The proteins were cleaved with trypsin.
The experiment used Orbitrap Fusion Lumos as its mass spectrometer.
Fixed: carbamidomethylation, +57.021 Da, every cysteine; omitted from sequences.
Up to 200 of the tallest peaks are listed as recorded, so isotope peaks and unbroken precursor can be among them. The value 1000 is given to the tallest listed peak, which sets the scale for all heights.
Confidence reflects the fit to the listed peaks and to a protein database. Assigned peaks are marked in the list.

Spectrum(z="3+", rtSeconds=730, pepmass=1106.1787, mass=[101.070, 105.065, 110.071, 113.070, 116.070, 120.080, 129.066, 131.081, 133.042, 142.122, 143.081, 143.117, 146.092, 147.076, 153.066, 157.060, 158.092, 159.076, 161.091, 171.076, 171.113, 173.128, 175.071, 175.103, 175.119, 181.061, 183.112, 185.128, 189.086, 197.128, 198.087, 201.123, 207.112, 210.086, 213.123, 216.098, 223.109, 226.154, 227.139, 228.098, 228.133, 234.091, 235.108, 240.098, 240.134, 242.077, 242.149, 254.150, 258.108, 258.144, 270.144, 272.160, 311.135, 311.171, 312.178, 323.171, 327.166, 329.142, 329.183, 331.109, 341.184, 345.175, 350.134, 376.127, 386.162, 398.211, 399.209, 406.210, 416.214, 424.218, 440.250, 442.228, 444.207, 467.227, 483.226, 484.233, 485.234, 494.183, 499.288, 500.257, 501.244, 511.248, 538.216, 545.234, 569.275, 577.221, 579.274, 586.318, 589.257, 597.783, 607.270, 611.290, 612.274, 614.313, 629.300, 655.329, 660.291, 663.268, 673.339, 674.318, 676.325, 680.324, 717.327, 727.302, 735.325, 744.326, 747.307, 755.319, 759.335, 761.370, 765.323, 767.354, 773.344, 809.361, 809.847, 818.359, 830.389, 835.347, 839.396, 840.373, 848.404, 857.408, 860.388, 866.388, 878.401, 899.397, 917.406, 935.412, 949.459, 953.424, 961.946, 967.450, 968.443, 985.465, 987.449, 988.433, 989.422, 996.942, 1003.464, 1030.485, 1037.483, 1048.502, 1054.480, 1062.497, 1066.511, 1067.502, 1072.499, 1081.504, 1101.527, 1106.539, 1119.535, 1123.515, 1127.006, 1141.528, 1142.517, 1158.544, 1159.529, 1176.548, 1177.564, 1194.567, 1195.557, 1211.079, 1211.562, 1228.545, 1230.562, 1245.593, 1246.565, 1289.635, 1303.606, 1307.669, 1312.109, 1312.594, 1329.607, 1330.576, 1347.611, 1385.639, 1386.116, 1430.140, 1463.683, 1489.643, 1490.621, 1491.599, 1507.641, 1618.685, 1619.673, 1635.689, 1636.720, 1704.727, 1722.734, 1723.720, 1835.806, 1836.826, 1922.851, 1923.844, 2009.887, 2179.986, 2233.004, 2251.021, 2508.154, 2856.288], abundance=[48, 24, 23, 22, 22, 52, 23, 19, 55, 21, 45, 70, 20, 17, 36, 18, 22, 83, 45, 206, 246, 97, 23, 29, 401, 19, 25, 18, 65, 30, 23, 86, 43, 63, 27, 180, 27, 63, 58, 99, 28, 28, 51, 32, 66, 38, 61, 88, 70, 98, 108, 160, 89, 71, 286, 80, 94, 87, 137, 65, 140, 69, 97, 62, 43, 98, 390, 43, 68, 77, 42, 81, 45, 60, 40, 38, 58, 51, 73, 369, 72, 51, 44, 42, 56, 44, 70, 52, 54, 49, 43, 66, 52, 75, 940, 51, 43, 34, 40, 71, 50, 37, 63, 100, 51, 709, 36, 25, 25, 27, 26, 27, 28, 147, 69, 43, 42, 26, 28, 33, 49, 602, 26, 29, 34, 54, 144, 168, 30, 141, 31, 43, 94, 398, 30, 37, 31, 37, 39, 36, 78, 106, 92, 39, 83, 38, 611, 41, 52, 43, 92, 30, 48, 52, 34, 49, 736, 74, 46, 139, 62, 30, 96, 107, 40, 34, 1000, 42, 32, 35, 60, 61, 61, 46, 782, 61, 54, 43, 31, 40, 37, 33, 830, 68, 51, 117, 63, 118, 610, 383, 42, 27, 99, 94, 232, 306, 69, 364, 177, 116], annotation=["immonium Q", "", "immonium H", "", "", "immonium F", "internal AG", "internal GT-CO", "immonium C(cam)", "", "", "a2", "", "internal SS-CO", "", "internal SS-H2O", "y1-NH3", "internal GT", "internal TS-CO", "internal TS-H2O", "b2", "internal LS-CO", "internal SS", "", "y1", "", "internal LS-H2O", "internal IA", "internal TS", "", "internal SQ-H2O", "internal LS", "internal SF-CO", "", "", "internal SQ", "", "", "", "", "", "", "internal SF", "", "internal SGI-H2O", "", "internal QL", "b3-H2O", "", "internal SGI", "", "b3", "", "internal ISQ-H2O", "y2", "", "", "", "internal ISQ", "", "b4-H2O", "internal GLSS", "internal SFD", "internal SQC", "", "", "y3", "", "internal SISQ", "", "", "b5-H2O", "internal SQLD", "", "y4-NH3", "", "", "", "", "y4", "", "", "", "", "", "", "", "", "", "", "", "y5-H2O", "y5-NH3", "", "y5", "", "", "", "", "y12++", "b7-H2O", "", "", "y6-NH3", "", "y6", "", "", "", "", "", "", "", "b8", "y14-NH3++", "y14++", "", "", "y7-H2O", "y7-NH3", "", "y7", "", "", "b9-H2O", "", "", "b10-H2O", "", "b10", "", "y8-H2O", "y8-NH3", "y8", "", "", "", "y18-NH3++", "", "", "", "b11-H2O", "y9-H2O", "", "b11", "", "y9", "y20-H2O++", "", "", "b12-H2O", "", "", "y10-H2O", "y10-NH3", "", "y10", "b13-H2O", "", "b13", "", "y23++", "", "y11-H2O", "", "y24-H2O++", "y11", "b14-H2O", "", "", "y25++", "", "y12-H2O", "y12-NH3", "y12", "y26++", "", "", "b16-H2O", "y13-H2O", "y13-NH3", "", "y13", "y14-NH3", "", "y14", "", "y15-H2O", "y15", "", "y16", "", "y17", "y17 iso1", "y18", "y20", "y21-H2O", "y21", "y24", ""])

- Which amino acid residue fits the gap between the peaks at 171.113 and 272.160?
  The spacing comes out at 101.047. That corresponds to threonine (T), residue mass 101.048.

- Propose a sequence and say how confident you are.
  IGTSTSFDSGIAGLSSISQCTSSSQLDETSHR
How sure: 99%
Other candidates: none found

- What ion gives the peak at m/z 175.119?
  m/z 175.119 is assigned as y1, that is, the last residue (R), charge 1+.

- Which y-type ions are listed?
  y1, y2, y3, y4, y5, y6, y7, y8, y9, y10, y11, y12, y13, y14, y15, y16, y17, y18, y20, y21, y23, y24, y25 and y26.